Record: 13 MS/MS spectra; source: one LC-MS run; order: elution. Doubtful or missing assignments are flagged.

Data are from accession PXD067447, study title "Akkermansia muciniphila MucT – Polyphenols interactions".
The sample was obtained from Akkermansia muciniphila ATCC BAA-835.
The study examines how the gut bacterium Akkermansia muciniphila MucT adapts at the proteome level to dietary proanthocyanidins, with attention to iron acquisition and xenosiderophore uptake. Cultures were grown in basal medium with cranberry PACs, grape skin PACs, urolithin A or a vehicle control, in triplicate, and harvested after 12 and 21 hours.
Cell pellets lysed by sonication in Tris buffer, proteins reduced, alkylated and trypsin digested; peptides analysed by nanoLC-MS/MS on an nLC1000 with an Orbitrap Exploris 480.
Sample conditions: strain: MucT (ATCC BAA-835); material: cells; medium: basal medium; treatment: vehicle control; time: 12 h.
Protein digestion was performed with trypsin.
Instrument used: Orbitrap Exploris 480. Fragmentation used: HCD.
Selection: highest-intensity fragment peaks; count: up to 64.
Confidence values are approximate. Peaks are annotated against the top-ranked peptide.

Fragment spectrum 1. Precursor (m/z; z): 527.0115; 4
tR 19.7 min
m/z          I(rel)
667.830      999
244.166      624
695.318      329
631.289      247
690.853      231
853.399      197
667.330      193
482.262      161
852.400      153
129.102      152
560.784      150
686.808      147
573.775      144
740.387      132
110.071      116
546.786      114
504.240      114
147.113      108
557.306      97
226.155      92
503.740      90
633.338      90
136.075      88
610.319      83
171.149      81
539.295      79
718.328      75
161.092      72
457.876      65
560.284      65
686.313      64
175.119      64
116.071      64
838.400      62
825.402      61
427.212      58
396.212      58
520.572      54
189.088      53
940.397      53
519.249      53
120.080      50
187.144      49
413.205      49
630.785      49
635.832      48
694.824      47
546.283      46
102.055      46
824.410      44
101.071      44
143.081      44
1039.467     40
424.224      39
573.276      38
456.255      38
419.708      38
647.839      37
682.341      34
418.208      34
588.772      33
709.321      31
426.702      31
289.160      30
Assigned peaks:
m/z 740.387: b_7-NH3
m/z 110.071: H immonium
m/z 557.306: b_5
m/z 136.075: Y immonium
m/z 539.295: b_5-H2O
m/z 718.328: y_12^2
m/z 175.119: y_1
m/z 825.402: y_14^2
m/z 940.397: y_7
m/z 519.249: y_4
m/z 102.055: a_1
m/z 1039.467: y_8
m/z 456.255: b_4
m/z 647.839: b_12^2
m/z 418.208: y_3
m/z 588.772: y_9^2
m/z 709.321: y_12-H2O^2
m/z 289.160: y_2
Assignment: ERGITISTAHVEYETENR (confidence 0.99)
Modified residues: none
Chemical formula: C88H141N27O33
Theoretical neutral mass: 2104.0185 Da
Cleavages seen: 11 of 17

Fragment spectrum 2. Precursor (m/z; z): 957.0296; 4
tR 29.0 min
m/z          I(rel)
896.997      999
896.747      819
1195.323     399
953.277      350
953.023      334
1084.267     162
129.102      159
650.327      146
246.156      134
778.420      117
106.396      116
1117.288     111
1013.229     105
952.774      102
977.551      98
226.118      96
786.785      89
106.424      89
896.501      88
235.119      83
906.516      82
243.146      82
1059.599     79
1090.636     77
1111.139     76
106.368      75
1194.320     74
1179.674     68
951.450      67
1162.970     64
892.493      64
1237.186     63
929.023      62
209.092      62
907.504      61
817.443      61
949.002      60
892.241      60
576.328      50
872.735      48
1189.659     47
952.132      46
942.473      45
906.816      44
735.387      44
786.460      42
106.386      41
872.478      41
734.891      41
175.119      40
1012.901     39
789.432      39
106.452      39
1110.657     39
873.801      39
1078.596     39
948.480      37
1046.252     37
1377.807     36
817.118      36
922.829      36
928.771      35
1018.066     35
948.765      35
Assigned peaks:
m/z 953.277: p-NH3^4 13C2
m/z 953.023: p-NH3^4 13C
m/z 650.327: y_6
m/z 246.156: y_2
m/z 778.420: y_7
m/z 1013.229: y_30^3 13C
m/z 952.774: p-NH3^4
m/z 977.551: y_9
m/z 226.118: b_2-NH3
m/z 906.516: y_8
m/z 243.146: b_2
m/z 1090.636: y_10
m/z 576.328: b_5
m/z 735.387: b_14^2 13C
m/z 786.460: y_23^3
m/z 734.891: b_14^2
m/z 175.119: y_1
m/z 1012.901: y_30^3
m/z 789.432: b_7
m/z 1110.657: y_22^2
m/z 1377.807: y_13
m/z 1018.066: y_20^2
Assignment: NKPHVNVGTIGHVDHGKTSLTAAITSVLAKKGFAEAR (confidence 0.90)
Modified residues: none
Chemical formula: C168H278N52O50
Theoretical neutral mass: 3824.0809 Da
Cleavages seen: 14 of 36

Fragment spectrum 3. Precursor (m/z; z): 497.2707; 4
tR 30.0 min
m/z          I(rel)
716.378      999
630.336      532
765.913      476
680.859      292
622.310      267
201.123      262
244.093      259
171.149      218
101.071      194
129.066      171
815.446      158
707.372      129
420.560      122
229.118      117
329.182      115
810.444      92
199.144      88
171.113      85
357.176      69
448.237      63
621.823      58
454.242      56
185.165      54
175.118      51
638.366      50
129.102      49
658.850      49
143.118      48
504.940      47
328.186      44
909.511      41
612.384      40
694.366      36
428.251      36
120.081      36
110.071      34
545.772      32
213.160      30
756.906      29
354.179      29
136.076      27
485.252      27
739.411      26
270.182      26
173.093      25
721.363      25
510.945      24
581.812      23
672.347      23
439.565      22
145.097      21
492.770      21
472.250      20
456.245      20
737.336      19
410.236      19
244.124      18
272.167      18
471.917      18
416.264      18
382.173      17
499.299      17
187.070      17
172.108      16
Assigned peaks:
m/z 716.378: y_12^2
m/z 630.336: y_10^2
m/z 765.913: y_13^2
m/z 680.859: y_11^2
m/z 622.310: y_4
m/z 201.123: DI-CO internal
m/z 244.093: b_3
m/z 171.149: VV-CO internal
m/z 101.071: a_2
m/z 129.066: b_2
m/z 815.446: y_14^2
m/z 707.372: y_12-H2O^2
m/z 420.560: y_10^3
m/z 229.118: DI internal
m/z 329.182: a_4
m/z 199.144: VV internal
m/z 171.113: VA internal
m/z 357.176: b_4
m/z 621.823: y_10-NH3^2
m/z 454.242: y_11^3
m/z 185.165: IV-CO internal
m/z 175.118: y_1
m/z 638.366: PGRLVD internal
m/z 143.118: VA-CO internal
m/z 328.186: DIV internal
m/z 428.251: a_5
m/z 120.081: F immonium
m/z 110.071: H immonium
m/z 213.160: IV internal
m/z 756.906: y_13-H2O^2
m/z 136.076: Y immonium
m/z 485.252: y_3
m/z 270.182: VVA internal
m/z 173.093: AT internal
m/z 510.945: y_13^3
m/z 581.812: y_9^2
m/z 672.347: y_11-NH3^2
m/z 145.097: AT-CO internal
m/z 492.770: p-H2O^4
m/z 456.245: b_5
m/z 737.336: y_5
m/z 187.070: AD internal
Assignment: GADIVVATPGRLVDHFYR (confidence 0.99)
Modified residues: none
Chemical formula: C90H140N26O25
Theoretical neutral mass: 1985.0483 Da
Cleavages seen: 12 of 17

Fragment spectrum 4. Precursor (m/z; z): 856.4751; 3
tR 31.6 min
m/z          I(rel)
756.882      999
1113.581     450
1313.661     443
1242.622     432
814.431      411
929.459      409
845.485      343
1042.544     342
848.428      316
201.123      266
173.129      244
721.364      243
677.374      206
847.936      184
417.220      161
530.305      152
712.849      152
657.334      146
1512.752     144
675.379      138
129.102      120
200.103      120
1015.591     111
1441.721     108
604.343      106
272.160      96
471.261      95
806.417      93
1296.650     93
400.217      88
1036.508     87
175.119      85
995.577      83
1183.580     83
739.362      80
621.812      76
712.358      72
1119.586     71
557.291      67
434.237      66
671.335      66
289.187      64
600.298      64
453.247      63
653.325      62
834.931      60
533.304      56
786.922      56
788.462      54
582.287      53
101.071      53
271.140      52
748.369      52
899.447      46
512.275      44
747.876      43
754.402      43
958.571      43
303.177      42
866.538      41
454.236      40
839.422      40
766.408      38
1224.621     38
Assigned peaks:
m/z 845.485: y_9
m/z 675.379: y_7
m/z 1015.591: y_11
m/z 604.343: y_6
m/z 175.119: y_1
m/z 995.577: b_9
m/z 434.237: y_4
m/z 533.304: y_5
m/z 786.922: y_17^2
m/z 788.462: y_8
m/z 958.571: y_10
m/z 866.538: b_8
Assignment: LKPDSVIIEPTSGNTGIGLAAVATSR (confidence 0.90)
Modified residues: none
Chemical formula: C111H191N31O38
Theoretical neutral mass: 2566.3966 Da
Cleavages seen: 11 of 25
Looks chimeric with: TVAQAEALDHFLNQR [z=2] - b_2 201.123, b_3 272.160, y_2 303.177, b_4 400.217, y_3 417.220, y_4 530.305, b_6 600.298, b_7 671.335, y_5 677.374, y_6 814.431, b_9 899.447, y_7 929.459, b_10 1036.508, y_8 1042.544, y_9 1113.581, b_11 1183.580, y_10 1242.622, y_11 1313.661, y_12 1441.721, y_13 1512.752

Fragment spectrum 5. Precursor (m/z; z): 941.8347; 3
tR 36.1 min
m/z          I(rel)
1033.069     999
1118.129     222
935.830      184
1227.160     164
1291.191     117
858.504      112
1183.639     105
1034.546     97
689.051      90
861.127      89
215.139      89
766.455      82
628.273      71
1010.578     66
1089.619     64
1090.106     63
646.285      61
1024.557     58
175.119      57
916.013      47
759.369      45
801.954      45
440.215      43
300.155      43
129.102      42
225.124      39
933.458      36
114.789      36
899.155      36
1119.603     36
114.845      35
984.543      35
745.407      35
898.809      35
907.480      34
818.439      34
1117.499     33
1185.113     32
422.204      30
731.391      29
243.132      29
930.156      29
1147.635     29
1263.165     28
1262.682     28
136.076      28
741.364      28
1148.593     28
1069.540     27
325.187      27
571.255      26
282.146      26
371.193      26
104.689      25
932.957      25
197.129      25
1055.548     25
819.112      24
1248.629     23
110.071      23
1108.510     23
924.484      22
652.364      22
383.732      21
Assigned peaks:
m/z 1033.069: y_18^2
m/z 1118.129: y_20^2
m/z 935.830: p-H2O^3
m/z 1227.160: y_22^2
m/z 1291.191: y_24^2
m/z 858.504: y_15^2
m/z 1183.639: y_21^2
m/z 861.127: y_24^3
m/z 215.139: a_2
m/z 766.455: y_8
m/z 628.273: b_7-H2O
m/z 1010.578: y_10
m/z 1089.619: y_19^2
m/z 646.285: b_7
m/z 1024.557: y_18-NH3^2
m/z 175.119: y_1
m/z 916.013: y_16^2
m/z 759.369: b_8
m/z 801.954: y_14^2
m/z 440.215: b_5-H2O
m/z 300.155: b_3
m/z 225.124: b_2-H2O
m/z 984.543: y_17^2
m/z 745.407: y_13^2
m/z 907.480: y_16-NH3^2
m/z 243.132: b_2
m/z 1147.635: y_11
m/z 1262.682: y_23^2
m/z 741.364: b_8-H2O
m/z 1069.540: b_19-NH3^2
m/z 325.187: GPGL internal
m/z 571.255: b_6-H2O
m/z 282.146: b_3-H2O
m/z 371.193: b_4
m/z 110.071: H immonium
m/z 1108.510: b_11
m/z 652.364: y_12^2
m/z 383.732: y_8^2
Assignment: ELGASMGIPHDILWRHPFPGPGLAVR (confidence 0.99)
Modified residues: none
Chemical formula: C130H199N37O32S
Theoretical neutral mass: 2822.4803 Da
Cleavages seen: 17 of 25

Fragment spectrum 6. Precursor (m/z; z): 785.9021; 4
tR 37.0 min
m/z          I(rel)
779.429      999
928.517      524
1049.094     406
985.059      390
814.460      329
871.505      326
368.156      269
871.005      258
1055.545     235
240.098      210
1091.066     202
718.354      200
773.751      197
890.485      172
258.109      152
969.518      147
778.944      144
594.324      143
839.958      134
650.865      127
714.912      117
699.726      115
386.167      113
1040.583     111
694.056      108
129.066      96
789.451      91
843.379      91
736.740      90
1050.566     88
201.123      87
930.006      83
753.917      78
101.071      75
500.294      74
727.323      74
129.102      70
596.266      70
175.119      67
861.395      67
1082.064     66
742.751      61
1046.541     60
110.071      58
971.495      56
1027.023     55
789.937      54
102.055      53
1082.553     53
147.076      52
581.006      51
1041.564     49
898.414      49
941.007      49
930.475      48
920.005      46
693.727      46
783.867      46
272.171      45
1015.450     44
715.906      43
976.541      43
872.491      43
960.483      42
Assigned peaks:
m/z 1055.545: y_20^2
m/z 1091.066: y_21^2
m/z 890.485: y_16^2
m/z 969.518: y_18^2
m/z 839.958: y_15^2
m/z 843.379: b_8-H2O
m/z 201.123: a_2
m/z 753.917: y_13^2
m/z 175.119: y_1
m/z 861.395: b_8
m/z 1082.064: y_21-H2O^2
m/z 1046.541: y_20-H2O^2
m/z 971.495: y_28^3
m/z 1027.023: y_19^2
m/z 102.055: a_1
m/z 1082.553: y_21-NH3^2
m/z 941.007: y_17^2
Assignment: EVSSKTNDVAGDGTTTATVLAESIYREGLR (confidence 0.90)
Modified residues: none
Chemical formula: C131H218N38O51
Theoretical neutral mass: 3139.5633 Da
Cleavages seen: 11 of 29

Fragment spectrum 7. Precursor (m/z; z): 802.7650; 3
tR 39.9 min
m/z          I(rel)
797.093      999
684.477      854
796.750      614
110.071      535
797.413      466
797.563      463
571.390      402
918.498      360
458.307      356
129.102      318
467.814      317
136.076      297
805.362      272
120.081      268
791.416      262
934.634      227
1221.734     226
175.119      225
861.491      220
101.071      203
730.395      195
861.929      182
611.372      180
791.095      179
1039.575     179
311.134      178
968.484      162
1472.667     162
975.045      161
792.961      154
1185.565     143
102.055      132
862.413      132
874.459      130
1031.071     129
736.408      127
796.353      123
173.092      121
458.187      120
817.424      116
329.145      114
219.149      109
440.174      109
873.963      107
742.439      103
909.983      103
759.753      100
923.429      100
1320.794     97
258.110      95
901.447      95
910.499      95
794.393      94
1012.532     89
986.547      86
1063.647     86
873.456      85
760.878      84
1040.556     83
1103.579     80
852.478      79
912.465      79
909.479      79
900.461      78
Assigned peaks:
m/z 797.093: p-NH3^3
m/z 684.477: y_6
m/z 796.750: p-H2O^3
m/z 110.071: H immonium
m/z 797.563: y_7
m/z 571.390: y_5
m/z 918.498: y_16^2
m/z 458.307: y_4
m/z 467.814: y_8^2
m/z 136.076: Y immonium
m/z 805.362: b_14^2
m/z 934.634: y_8
m/z 1221.734: y_11
m/z 175.119: y_1
m/z 861.491: y_15^2
m/z 101.071: Q immonium
m/z 611.372: y_11^2
m/z 1039.575: y_18^2
m/z 311.134: b_3-H2O
m/z 1472.667: b_13
m/z 975.045: y_17^2
m/z 792.961: y_14^2
m/z 1185.565: b_10
m/z 102.055: a_1
m/z 1031.071: y_18-NH3^2
m/z 796.353: b_14-H2O^2
m/z 173.092: a_2
m/z 458.187: b_4
m/z 329.145: b_3
m/z 440.174: b_4-H2O
m/z 742.439: y_13^2
m/z 909.983: y_16-NH3^2
m/z 759.753: y_20^3
m/z 923.429: b_8
m/z 1320.794: y_12
m/z 258.110: QE internal
m/z 1063.647: y_9
m/z 852.478: y_15-H2O^2
Assignment: EAQELNHTYVGTEHLLLGLIR (confidence 0.99)
Modified residues: none
Chemical formula: C107H172N30O33
Theoretical neutral mass: 2405.2703 Da
Cleavages seen: 16 of 20

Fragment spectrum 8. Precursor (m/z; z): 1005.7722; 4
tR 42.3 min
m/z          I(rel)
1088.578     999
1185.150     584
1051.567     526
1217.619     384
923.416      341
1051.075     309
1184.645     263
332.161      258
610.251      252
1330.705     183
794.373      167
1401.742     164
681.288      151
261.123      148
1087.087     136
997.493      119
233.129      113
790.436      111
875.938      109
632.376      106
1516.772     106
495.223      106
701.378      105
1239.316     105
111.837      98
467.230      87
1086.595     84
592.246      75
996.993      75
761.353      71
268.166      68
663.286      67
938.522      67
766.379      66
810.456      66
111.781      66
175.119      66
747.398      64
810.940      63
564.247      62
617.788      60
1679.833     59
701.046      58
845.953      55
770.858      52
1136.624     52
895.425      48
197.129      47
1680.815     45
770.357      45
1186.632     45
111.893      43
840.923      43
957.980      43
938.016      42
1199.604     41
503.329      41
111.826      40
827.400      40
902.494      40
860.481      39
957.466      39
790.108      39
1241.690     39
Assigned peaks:
m/z 1185.150: y_22^2 13C
m/z 1051.075: y_19^2
m/z 1184.645: y_22^2
m/z 1087.087: y_20^2 13C
m/z 701.378: y_19^3 13C
m/z 1086.595: y_20^2
m/z 761.353: b_15-H2O^2
m/z 938.522: y_17^2 13C
m/z 175.119: y_1
m/z 701.046: y_19^3
m/z 845.953: y_15^2
m/z 770.858: b_15^2 13C
m/z 770.357: b_15^2
m/z 938.016: y_17^2
m/z 902.494: y_16^2
m/z 790.108: y_22^3
Assignment: FGTPGNESLEHVEAALPVAPEALAPIIREHASMPEALR (confidence 0.60)

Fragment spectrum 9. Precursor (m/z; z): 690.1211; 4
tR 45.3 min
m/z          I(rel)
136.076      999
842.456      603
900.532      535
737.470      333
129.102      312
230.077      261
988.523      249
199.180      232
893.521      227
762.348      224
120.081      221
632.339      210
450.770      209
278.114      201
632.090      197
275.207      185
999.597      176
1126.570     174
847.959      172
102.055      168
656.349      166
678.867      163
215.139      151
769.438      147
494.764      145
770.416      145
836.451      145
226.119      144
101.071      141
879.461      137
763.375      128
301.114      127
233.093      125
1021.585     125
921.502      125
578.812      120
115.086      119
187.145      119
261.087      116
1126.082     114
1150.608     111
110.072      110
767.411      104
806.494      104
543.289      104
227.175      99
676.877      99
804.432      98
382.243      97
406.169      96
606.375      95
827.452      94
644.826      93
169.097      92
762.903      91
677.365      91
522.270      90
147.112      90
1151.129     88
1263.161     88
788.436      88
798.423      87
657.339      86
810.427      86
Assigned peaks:
m/z 136.076: Y immonium
m/z 900.532: y_8
m/z 737.470: y_7
m/z 632.339: b_5
m/z 450.770: y_8^2
m/z 278.114: b_2
m/z 999.597: y_9
m/z 102.055: E immonium
m/z 678.867: y_13^2
m/z 770.416: b_6-H2O
m/z 101.071: Q immonium
m/z 301.114: NDA internal
m/z 261.087: b_2-NH3
m/z 110.072: H immonium
m/z 227.175: y_2-H2O
m/z 382.243: y_3
m/z 406.169: b_3
m/z 827.452: y_22^3
m/z 644.826: b_10^2
m/z 788.436: b_6
m/z 657.339: y_18^3
Assignment: YNQLLRIEEELGNDAVYGGKIHIL (confidence 0.90)
Modified residues: none
Chemical formula: C124H197N33O38
Theoretical neutral mass: 2756.4497 Da
Cleavages seen: 10 of 23

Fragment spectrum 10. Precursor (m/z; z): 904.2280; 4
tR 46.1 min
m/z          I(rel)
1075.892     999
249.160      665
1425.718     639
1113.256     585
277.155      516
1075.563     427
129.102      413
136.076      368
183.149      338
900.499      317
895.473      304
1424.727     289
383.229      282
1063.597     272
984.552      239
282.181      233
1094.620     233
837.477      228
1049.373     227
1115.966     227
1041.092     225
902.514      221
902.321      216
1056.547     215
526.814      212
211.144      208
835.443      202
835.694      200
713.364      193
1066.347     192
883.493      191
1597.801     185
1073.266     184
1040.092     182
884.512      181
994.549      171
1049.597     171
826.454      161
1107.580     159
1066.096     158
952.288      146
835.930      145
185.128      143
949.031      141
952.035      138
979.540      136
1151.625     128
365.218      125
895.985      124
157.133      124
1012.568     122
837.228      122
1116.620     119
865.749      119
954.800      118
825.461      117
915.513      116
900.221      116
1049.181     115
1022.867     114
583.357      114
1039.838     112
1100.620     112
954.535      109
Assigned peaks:
m/z 1075.892: y_32^3 13C
m/z 249.160: a_2
m/z 1113.256: y_33^3
m/z 277.155: b_2
m/z 1075.563: y_32^3
m/z 129.102: y_1-H2O
m/z 136.076: Y immonium
m/z 1424.727: y_28-H2O^2
m/z 1056.547: y_31^3
m/z 825.461: y_9
m/z 1022.867: y_30^3
Assignment: YLLGTSIARPCISKDMVDLAIREGADAIAHGATGK (confidence 0.60)

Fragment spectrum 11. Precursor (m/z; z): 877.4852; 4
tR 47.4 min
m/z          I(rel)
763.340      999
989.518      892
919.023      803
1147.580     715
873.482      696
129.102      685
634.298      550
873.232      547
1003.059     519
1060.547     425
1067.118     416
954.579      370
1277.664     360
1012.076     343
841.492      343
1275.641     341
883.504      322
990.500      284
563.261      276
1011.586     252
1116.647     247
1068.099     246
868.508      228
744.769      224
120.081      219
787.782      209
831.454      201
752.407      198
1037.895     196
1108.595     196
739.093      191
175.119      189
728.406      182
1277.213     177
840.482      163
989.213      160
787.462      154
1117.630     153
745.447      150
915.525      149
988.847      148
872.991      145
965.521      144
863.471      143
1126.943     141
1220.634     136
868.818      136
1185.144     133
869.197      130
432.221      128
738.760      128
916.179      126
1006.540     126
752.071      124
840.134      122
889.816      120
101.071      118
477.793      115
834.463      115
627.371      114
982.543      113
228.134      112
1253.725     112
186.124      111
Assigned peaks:
m/z 763.340: y_6
m/z 989.518: y_8
m/z 919.023: b_17^2
m/z 1147.580: y_10
m/z 873.482: p-NH3^4 13C
m/z 634.298: y_5
m/z 873.232: p-NH3^4
m/z 1003.059: b_19^2
m/z 1060.547: y_9
m/z 1067.118: b_20^2
m/z 954.579: b_9
m/z 841.492: b_8
m/z 1275.641: y_11
m/z 883.504: b_16^2
m/z 563.261: y_4
m/z 1116.647: b_21^2
m/z 744.769: b_21^3
m/z 120.081: F immonium
m/z 752.407: y_20^3 13C
m/z 1037.895: y_28^3
m/z 175.119: y_1
m/z 728.406: b_7
m/z 787.462: b_22^3
m/z 915.525: b_26^3
m/z 872.991: p-H2O^4
m/z 1126.943: y_31^3
m/z 1220.634: y_22^2
m/z 432.221: y_3
m/z 1006.540: y_18^2
m/z 752.071: y_20^3
m/z 840.134: b_24^3
m/z 101.071: Q immonium
m/z 477.793: b_9^2
m/z 627.371: b_12^2
m/z 228.134: NL internal
m/z 1253.725: b_12
m/z 186.124: b_2
Assignment: KGPIFANLILADEINRAPAKVQSALLEAMQER (confidence 0.99)
Modified residues: none
Chemical formula: C155H260N44O46S
Theoretical neutral mass: 3505.9079 Da
Cleavages seen: 22 of 31

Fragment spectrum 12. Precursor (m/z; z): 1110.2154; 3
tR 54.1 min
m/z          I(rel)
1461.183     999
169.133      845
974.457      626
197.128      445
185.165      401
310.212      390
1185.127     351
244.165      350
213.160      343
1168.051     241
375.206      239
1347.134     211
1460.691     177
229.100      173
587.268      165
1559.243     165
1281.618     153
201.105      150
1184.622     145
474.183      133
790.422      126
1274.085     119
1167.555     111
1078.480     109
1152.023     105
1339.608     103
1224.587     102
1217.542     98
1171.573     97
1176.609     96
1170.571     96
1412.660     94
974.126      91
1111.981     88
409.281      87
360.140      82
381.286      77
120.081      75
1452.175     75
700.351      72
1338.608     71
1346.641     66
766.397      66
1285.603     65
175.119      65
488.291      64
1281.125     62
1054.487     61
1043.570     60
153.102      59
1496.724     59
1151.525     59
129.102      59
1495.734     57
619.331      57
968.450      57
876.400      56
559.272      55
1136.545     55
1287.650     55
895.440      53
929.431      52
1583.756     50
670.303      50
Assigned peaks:
m/z 185.165: a_2
m/z 310.212: b_3
m/z 244.165: y_2
m/z 213.160: b_2
m/z 1168.051: y_21^2 13C
m/z 375.206: y_3
m/z 1347.134: b_25-NH3^2
m/z 1460.691: y_26^2
m/z 587.268: PMMNI internal
m/z 1281.618: y_23^2 13C
m/z 474.183: PMMN internal
m/z 1167.555: y_21^2
m/z 1171.573: y_9 13C
m/z 1170.571: y_9
m/z 1412.660: b_26-NH3^2
m/z 409.281: b_4
m/z 360.140: PMM internal
m/z 381.286: a_4
m/z 120.081: F immonium
m/z 1452.175: y_26-NH3^2
m/z 700.351: PMMNII internal
m/z 1346.641: y_24^2
m/z 766.397: y_6
m/z 1285.603: y_10
m/z 488.291: y_4
m/z 1281.125: y_23^2
m/z 129.102: y_1-H2O
m/z 1495.734: y_12
m/z 619.331: y_5
m/z 895.440: y_7
m/z 670.303: PVPMMN internal
Assignment: VLPVPMMNIINGGAHSDSPIDFQEFMIMPK (confidence 0.99)
Modified residues: none
Chemical formula: C149H234N36O42S4
Theoretical neutral mass: 3327.6164 Da
Cleavages seen: 15 of 29

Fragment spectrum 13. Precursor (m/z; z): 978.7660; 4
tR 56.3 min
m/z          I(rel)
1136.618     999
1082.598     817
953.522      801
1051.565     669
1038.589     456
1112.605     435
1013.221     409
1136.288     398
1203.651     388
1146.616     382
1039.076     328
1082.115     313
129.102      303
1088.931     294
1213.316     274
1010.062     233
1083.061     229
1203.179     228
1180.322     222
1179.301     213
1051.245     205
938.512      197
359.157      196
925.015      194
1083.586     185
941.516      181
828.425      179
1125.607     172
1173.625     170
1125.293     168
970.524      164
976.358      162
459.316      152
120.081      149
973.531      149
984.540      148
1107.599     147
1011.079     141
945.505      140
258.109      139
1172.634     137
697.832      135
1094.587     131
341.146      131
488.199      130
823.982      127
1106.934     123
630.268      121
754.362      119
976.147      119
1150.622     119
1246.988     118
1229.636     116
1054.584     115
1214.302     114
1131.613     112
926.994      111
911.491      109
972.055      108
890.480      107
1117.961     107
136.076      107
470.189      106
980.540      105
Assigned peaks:
m/z 1136.618: y_31^3 13C
m/z 953.522: y_17^2
m/z 1038.589: y_19^2
m/z 1112.605: y_30^3
m/z 1136.288: y_31^3
m/z 1146.616: y_21^2
m/z 1088.931: y_29^3
m/z 1010.062: y_18^2
m/z 1203.179: y_22^2
m/z 1179.301: y_32^3
m/z 1051.245: y_28^3
m/z 359.157: b_4-H2O
m/z 925.015: y_16^2
m/z 459.316: y_3
m/z 120.081: F immonium
m/z 258.109: b_3-H2O
m/z 697.832: b_13^2
m/z 488.199: b_5-H2O
m/z 823.982: y_14^2
m/z 630.268: b_7-H2O
m/z 754.362: b_14^2
Assignment: SSTTEAALDSFRQLLESGLGSDVLLLISASEFDKRR (confidence 0.90)
Modified residues: none
Chemical formula: C169H279N47O59
Theoretical neutral mass: 3911.0276 Da
Cleavages seen: 14 of 35